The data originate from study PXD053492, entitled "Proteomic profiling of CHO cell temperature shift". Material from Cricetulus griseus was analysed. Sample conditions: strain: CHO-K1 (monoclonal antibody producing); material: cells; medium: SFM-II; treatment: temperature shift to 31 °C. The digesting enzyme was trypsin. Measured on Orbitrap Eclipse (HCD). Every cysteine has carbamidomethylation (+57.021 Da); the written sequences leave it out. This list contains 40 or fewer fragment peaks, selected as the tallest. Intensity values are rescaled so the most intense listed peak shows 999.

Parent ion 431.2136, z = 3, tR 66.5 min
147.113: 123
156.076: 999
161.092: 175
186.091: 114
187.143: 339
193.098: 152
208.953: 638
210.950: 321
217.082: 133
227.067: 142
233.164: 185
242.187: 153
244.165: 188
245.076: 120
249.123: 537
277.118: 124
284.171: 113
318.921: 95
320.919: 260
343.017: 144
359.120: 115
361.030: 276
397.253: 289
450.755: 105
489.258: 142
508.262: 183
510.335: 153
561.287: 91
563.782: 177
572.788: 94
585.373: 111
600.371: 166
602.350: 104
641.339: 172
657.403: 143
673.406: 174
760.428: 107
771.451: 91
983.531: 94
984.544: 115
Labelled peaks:
y(1)+	156.076
y(2)+	284.171
y(3)+	397.253
y(4)+	510.335
y(5)+	657.403
y(6)+	771.451
y(7)++	450.755
y(8)++	508.262
y(9)++	572.788
b(2)+	277.118
y(9)-H2O++	563.782
a(2)+	249.123
internal DEN	359.120
First choice: FEDENFILKH
Conf.: very strong, 99%
Alternative assignments: none in contention
Mods: none; Elemental formula: C60H86N14O18; Calculated mass: 1290.6245 Da; Mass error: -4.2 ppm; Explained intensity: 39%; Bonds covered: 9 of 9; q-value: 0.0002; Precursor neutral mass: 1290.619 Da